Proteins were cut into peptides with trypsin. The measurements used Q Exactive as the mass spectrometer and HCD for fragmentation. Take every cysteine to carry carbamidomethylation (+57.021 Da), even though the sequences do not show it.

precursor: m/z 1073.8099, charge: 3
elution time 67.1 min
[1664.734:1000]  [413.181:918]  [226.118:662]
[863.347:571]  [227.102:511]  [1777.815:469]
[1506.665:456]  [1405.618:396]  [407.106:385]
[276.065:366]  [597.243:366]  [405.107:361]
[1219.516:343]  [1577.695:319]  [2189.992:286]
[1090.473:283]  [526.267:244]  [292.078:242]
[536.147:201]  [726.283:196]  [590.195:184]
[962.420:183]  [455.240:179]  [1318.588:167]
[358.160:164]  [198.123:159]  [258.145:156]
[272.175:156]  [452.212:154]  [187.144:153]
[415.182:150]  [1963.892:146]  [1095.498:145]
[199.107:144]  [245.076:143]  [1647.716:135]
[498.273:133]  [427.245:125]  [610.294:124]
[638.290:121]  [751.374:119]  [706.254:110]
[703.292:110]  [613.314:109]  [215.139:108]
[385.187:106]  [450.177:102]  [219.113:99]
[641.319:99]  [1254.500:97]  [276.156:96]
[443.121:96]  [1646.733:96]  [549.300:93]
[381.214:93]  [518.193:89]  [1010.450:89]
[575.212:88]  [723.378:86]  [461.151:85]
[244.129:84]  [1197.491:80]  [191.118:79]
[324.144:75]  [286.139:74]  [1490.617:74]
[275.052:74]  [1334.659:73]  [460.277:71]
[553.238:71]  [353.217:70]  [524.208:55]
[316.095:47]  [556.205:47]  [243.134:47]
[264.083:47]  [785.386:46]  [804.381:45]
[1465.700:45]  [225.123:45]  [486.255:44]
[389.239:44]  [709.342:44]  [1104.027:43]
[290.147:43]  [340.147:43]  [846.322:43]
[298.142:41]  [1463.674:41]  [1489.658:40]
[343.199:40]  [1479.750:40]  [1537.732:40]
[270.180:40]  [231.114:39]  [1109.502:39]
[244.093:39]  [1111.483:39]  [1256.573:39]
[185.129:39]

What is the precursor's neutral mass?
By the relation M = (m/z − 1.00728) × 3, M is 3218.408 Da.

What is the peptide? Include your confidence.
MCDELGVPQPEWISATSVEQVHEFCDR
Match confidence: 0.99
Competing matches: nothing close

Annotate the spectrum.
290.147: y2, 450.177: y3, 597.243: y4, 726.283: y5, 863.347: y6, 962.420: y7, 1090.473: y8, 1219.516: y9, 1318.588: y10, 1405.618: y11, 1506.665: y12, 1577.695: y13, 1664.734: y14, 1777.815: y15, 1963.892: y16, 2189.992: y18, 1095.498: y18^2, 292.078: b2, 407.106: b3, 536.147: b4, 706.254: b6, 846.322: y6-NH3, 1646.733: y14-H2O, 1647.716: y14-NH3, 264.083: a2, 198.123: int. PQ-CO, 199.107: int. PE-CO, 215.139: int. EL-CO, 225.123: int. EL-H2O, 226.118: int. PQ, 227.102: int. PE, 243.134: int. EL, 245.076: int. DE, 270.180: int. LGV, 276.065: int. CD, 358.160: int. DEL, 405.107: int. CDE, 413.181: int. PEW, 415.182: int. DELG, 452.212: int. PQPE, 518.193: int. CDEL, 526.267: int. PEWI, 638.290: int. PQPEW, 751.374: int. PQPEWI

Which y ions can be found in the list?
y2, y3, y4, y5, y6, y7, y8, y9, y10, y11, y12, y13, y14, y15, y16 and y18.

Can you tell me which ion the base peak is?
That's y14 at m/z 1664.734, in other words the last 14 residues (SATSVEQVHEFCDR), charge 1+.

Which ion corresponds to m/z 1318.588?
For m/z 1318.588, the assignment is y10: the last 10 residues (VEQVHEFCDR), charge 1+.

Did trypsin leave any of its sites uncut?
No missed cleavages.